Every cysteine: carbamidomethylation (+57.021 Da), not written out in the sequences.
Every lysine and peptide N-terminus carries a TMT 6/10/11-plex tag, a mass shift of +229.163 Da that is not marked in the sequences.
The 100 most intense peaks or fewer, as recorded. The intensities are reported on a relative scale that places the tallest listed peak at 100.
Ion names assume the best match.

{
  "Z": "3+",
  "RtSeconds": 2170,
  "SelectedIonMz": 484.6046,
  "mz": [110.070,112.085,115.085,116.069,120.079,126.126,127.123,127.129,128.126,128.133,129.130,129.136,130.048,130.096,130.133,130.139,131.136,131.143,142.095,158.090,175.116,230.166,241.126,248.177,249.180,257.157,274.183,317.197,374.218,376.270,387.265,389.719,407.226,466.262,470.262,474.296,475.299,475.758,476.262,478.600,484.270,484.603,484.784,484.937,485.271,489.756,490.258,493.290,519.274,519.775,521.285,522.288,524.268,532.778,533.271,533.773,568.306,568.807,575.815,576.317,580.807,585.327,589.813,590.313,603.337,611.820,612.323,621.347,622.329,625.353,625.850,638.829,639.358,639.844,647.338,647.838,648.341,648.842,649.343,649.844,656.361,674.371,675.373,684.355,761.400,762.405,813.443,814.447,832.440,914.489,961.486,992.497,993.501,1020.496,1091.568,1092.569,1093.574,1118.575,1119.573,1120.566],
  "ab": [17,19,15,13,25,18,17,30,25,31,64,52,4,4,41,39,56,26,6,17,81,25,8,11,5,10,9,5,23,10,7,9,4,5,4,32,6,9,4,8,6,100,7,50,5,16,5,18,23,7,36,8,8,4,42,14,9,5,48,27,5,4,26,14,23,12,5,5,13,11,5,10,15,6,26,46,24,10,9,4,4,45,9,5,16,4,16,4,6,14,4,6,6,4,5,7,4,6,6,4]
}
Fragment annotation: 175.116 -> y1, 274.183 -> y2, 387.265 -> y3, 474.296 -> y4, 603.337 -> y5, 674.371 -> y6, 466.262 -> y8^2+, 568.306 -> y10^2+, 317.197 -> b1, 374.218 -> b2, 521.285 -> b3, 622.329 -> b4, 389.719 -> b5^2+, 489.756 -> b7^2+, 533.271 -> b8^2+, 589.813 -> b9^2+, 158.090 -> y1-NH3, 257.157 -> y2-NH3, 585.327 -> y5-H2O, 656.361 -> y6-H2O, 813.443 -> y7-NH3, 407.226 -> y7-NH3^2+, 914.489 -> y8-NH3, 1118.575 -> y10-NH3, 761.400 -> b5-NH3, 832.440 -> b6-NH3, 961.486 -> b7-NH3, 524.268 -> b8-H2O^2+, 580.807 -> b9-H2O^2+, 493.290 -> a3, 478.600 -> parent-H2O^3+, 484.603 -> parent^3+, 112.085 -> imm R-NH3, 120.079 -> imm F, 230.166 -> tag ion, 126.126 -> reporter, 127.123 -> reporter, 127.129 -> reporter, 128.126 -> reporter, 128.133 -> reporter, 129.130 -> reporter, 129.136 -> reporter, 130.133 -> reporter, 130.139 -> reporter, 131.136 -> reporter, 131.143 -> reporter, 475.299 -> y4 isotope, 484.937 -> parent^3+ isotope, 485.271 -> parent^3+ 2nd isotope, 490.258 -> b7^2+ isotope, 522.288 -> b3 isotope, 533.773 -> b8^2+ isotope, 568.807 -> y10^2+ isotope, 590.313 -> b9^2+ isotope, 675.373 -> y6 isotope, 762.405 -> b5-NH3 isotope, 814.447 -> y7-NH3 isotope, 1119.573 -> y10-NH3 isotope
Best hit: SGFTRAESLVR (0.99)
PTMs: only the fixed ones
Monoisotopic mass: 1450.8095 Da
Share of listed intensity explained: 73%
Bonds covered: 10 of 10
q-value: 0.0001
From protein: AP-4 complex accessory subunit RUSC2 (Rusc2, Q80U22)
Location: 857-867
Taxon: Mus musculus
Precursor neutral mass: 1450.792 Da
Residues whose order the peaks leave open: none

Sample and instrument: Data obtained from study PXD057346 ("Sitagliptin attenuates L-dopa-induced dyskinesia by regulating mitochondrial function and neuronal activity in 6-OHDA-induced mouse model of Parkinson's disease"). The biological source of the sample is Mus musculus. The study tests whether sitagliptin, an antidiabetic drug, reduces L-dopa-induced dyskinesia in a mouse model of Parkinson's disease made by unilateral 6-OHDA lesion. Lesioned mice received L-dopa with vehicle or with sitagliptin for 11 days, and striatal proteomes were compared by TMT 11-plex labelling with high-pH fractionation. Sample details: run type: fraction series; material: striatum; mixed conditions: vehicle + L-dopa and sitagliptin + L-dopa; fraction: fraction 01. Peptides were generated by digestion with trypsin. For these measurements the instrument was Orbitrap Exploris 240 and fragmentation was done by HCD.